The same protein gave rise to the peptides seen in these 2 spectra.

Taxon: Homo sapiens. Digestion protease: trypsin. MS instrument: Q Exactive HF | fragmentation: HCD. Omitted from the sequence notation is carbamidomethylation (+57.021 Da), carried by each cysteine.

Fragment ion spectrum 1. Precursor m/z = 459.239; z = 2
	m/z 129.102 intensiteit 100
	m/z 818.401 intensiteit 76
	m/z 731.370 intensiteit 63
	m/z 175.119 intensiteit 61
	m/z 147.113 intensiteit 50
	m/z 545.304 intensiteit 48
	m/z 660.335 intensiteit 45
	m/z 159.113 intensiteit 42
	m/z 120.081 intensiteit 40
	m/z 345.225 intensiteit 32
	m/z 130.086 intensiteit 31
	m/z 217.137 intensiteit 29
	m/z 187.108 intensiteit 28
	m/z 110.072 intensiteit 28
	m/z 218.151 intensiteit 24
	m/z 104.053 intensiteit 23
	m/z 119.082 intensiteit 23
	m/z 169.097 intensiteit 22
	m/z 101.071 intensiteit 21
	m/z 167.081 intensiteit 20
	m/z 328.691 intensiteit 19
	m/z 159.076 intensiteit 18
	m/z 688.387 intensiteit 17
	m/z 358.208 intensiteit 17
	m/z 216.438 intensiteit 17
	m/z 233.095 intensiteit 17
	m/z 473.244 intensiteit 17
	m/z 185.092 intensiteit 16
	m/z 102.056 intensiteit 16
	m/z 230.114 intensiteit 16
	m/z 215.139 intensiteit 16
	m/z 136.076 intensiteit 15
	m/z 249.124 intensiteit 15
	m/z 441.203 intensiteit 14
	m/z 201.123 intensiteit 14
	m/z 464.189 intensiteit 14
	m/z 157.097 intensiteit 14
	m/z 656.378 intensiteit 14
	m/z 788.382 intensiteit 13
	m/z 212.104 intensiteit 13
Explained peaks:
* 175.12 = y1
* 345.23 = y3
* 545.30 = y5
* 660.34 = y6
* 731.37 = y7
* 818.40 = y8
* 187.11 = b2
* 169.10 = b2-H2O
* 159.11 = a2
* 102.06 = imm. E
ID: VSADAEVAR [almost certain]

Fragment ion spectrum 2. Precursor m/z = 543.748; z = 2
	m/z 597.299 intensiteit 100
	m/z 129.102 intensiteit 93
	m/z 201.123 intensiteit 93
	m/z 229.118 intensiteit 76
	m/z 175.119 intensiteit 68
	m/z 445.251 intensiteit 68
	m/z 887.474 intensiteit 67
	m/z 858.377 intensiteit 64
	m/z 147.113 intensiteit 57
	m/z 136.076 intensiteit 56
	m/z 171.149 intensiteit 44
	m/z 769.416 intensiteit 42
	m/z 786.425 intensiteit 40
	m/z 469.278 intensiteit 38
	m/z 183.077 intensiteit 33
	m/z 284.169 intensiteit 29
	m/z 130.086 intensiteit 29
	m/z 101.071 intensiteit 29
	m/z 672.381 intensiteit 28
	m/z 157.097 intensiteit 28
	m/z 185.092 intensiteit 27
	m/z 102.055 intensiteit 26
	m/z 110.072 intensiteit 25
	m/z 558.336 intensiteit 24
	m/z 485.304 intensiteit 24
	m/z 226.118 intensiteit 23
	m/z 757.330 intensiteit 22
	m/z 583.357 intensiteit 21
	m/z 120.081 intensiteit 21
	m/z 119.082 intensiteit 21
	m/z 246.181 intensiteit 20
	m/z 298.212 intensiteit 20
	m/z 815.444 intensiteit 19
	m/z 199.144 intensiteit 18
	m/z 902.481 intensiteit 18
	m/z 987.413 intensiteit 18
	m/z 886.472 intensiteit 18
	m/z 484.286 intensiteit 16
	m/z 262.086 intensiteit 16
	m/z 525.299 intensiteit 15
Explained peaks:
* 147.11 = y1
* 284.17 = y2
* 597.30 = y5
* 757.33 = y6
* 858.38 = y7
* 987.41 = y8
* 229.12 = b2
* 129.10 = y1-H2O
* 130.09 = y1-NH3
* 201.12 = a2
* 102.06 = imm. E
* 110.07 = imm. H
ID: VETCPSEHK [almost certain]

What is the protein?
Microtubule-associated protein 2 (MAP2, P11137).